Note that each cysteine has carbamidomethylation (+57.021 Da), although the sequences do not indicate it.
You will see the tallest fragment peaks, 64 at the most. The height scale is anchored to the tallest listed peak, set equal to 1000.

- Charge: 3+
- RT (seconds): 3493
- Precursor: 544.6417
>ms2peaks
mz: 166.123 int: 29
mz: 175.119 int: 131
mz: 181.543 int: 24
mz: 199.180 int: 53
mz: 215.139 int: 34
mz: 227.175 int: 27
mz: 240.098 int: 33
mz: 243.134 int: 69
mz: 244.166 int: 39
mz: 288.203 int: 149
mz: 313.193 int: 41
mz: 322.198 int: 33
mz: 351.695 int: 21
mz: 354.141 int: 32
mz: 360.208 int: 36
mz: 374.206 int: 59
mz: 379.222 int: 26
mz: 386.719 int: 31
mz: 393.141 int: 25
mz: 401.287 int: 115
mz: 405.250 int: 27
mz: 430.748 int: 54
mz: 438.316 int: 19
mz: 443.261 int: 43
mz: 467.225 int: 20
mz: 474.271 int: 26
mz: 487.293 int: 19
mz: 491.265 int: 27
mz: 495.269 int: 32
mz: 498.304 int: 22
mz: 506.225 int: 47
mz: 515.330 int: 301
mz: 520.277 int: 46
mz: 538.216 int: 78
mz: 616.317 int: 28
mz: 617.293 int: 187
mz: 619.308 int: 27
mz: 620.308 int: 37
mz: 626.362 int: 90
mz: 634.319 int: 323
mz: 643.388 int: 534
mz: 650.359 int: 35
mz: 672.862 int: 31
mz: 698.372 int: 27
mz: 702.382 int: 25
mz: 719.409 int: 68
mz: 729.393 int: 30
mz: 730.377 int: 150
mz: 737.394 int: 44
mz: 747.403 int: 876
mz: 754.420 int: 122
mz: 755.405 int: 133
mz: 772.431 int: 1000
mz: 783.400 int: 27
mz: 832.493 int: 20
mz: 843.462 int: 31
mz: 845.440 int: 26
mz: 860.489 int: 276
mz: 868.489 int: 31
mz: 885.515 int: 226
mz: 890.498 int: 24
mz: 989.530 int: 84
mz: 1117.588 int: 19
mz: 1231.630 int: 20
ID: KLYDNLLEQNLIR
Estimated probability: 0.99
Chemical formula: C73H122N20O22 | Monoisotopic mass: 1630.9043 Da | Intensity explained: 88% | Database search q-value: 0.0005 | From protein: 26S proteasome non-ATPase regulatory subunit 11 (PSMD11, O00231) | Protein positions: 325-337 | Species: Homo sapiens
Assigned peaks: 175.119 = y1+, 288.203 = y2+, 401.287 = y3+, 515.330 = y4+, 643.388 = y5+, 322.198 = y5++, 772.431 = y6+, 386.719 = y6++, 885.515 = y7+, 443.261 = y7++, 405.250 = b3+, 520.277 = b4+, 634.319 = b5+, 747.403 = b6+, 374.206 = b6++, 860.489 = b7+, 430.748 = b7++, 989.530 = b8+, 495.269 = b8++, 1117.588 = b9+, 1231.630 = b10+, 616.317 = b10++, 672.862 = b11++, 498.304 = y4-NH3+, 626.362 = y5-NH3+, 754.420 = y6-H2O+, 755.405 = y6-NH3+, 868.489 = y7-NH3+, 617.293 = b5-NH3+, 730.377 = b6-NH3+, 843.462 = b7-NH3+, 719.409 = a6+, 832.493 = a7+, 199.180 = LL-CO internal, 215.139 = LE-CO internal, 227.175 = LL internal, 243.134 = LE internal, 393.141 = YDN internal, 506.225 = LYDN internal

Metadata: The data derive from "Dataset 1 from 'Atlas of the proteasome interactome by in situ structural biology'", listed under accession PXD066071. The origin of the sample is Homo sapiens. Experimental condition: treatment: in situ SDA crosslinking with UV; fraction: SEC fraction 10. Proteins were proteolysed with trypsin. Instrument for these spectra: Orbitrap Eclipse.